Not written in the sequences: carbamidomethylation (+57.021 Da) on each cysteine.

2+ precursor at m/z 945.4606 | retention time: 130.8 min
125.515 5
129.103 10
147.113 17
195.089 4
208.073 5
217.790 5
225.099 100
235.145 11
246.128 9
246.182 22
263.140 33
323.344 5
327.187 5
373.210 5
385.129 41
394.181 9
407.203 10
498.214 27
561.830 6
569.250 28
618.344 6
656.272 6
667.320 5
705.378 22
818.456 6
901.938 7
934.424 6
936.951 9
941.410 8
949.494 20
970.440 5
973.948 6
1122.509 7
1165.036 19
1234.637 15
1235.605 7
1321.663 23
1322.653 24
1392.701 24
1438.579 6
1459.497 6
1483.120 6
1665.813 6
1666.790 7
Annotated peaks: {"y1-H2O": 129.103, "y1": 147.113, "b2": 225.099, "y2": 246.182, "b3": 385.129, "b4": 498.214, "b5": 569.250, "y6": 618.344, "b6": 656.272, "y7": 705.378, "y8": 818.456, "y17++": 901.938, "precursor-NH3++": 936.951, "b9": 941.410, "y9": 949.494, "y12": 1234.637, "y13": 1321.663, "y14": 1392.701, "y16": 1665.813}
Leading candidate: SHCLASGEVMISSLGDVK [99%]
PTMs: only the fixed ones
Share of listed intensity explained: 65%
Backbone bonds with an ion: 12 of 17
From protein: Methanethiol oxidase (SELENBP1, Q13228)
Residues: 139-156
Species: Homo sapiens
Precursor neutral mass: 1888.907 Da

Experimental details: The sample was obtained from Homo sapiens. The sample: material: colorectal tissue, microdissected cells (FFPE); clinical group: adenoma. Frag. method: HCD.